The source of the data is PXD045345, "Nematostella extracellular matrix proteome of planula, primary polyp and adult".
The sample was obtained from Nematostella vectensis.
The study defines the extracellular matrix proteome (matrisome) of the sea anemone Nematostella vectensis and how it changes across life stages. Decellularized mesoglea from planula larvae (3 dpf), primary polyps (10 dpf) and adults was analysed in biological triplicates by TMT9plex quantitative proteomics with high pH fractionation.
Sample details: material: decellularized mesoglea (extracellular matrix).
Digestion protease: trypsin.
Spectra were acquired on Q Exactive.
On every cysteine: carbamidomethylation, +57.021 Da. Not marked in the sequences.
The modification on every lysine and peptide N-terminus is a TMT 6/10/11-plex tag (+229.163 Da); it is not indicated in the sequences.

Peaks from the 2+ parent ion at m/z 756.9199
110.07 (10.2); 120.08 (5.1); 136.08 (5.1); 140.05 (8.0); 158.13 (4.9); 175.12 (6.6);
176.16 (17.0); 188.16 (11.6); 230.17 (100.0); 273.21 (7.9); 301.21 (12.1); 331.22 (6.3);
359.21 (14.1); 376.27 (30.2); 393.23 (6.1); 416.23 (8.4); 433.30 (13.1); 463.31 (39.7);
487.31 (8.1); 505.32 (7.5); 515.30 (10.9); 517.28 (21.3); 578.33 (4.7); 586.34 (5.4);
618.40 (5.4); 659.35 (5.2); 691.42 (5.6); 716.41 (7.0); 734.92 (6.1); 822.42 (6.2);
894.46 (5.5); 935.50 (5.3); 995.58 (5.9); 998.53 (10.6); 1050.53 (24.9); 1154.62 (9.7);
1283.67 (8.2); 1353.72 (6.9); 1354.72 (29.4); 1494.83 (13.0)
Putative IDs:
  EGVGSYLDSK, very strong
PTMs: only the fixed ones; Molecular formula: C61[13C]8H111N13[15N]2O22; Precursor mass error: +1.0 ppm; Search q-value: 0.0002; Protein match: Uncharacterized protein (NEMVEDRAFT_v1g215658, A7SQ26); Protein positions: 60-69; Organism: Nematostella vectensis; Neutral mass: 1511.825 Da
Ions assigned: 136.08 = imm(Y), 230.17 = intact tag, 331.22 = a1, 359.21 = b1, 376.27 = y1, 416.23 = b2, 463.31 = y2, 487.31 = a3, 515.30 = b3, 578.33 = y3, 659.35 = b5, 691.42 = y4, 822.42 = b6, 935.50 = b7, 998.53 = y7, 1050.53 = b8, 1154.62 = y9